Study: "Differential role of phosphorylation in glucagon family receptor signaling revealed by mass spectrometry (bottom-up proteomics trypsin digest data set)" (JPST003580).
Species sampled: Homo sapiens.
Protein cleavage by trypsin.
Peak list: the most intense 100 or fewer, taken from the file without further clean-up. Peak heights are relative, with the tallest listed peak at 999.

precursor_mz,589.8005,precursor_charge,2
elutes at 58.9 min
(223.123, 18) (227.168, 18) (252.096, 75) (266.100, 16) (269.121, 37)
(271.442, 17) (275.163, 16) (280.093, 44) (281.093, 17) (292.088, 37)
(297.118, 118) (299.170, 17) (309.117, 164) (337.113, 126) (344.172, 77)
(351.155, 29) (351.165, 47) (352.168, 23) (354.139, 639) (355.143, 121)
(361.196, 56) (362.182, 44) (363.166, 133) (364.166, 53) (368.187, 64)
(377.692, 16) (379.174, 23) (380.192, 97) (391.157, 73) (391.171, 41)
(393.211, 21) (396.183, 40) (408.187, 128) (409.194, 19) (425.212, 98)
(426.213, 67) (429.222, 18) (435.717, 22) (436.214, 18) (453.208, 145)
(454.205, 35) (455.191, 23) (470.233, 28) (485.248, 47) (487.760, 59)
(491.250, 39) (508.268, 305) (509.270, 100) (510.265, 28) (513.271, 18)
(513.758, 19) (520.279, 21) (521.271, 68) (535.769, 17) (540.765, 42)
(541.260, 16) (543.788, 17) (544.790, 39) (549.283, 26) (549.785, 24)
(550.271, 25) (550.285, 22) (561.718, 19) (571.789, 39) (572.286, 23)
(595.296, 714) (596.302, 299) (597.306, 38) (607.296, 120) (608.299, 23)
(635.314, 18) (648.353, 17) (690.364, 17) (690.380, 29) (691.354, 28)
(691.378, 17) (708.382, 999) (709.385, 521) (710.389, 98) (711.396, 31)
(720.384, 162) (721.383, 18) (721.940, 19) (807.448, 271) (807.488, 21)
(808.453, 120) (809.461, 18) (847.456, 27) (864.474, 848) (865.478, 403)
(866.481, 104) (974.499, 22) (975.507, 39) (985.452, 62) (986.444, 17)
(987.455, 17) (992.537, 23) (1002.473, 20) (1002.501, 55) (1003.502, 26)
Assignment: (cam)-EQGVLSFWR (55%) / E(cam)QGVLSFWR (30%)
The fragments leave the site open.
Measured neutral mass: 1177.586 Da
Peak assignments (best match): b2-H2O 297.118 | y2-NH3 344.172 | b3-H2O 354.139 | b3-H2O 13C 355.143 | y2 361.196 | b4-H2O 453.208 | y8-H2O^2 487.760 | y3-NH3 491.250 | y3 508.268 | y3 13C 509.270 | y4 595.296 | y4 13C 596.302 | y4 13C2 597.306 | y5-H2O 690.380 | y5-NH3 691.354 | y5-H2O 13C 691.378 | y5 708.382 | y5 13C 709.385 | y5 13C2 710.389 | y5 13C3 711.396 | y6 807.448 | y6 13C 808.453 | y6 13C2 809.461 | y7-NH3 847.456 | y7 864.474 | y7 13C 865.478 | y7 13C2 866.481 | y8-NH3 975.507 | b8-NH3 987.455 | y8 992.537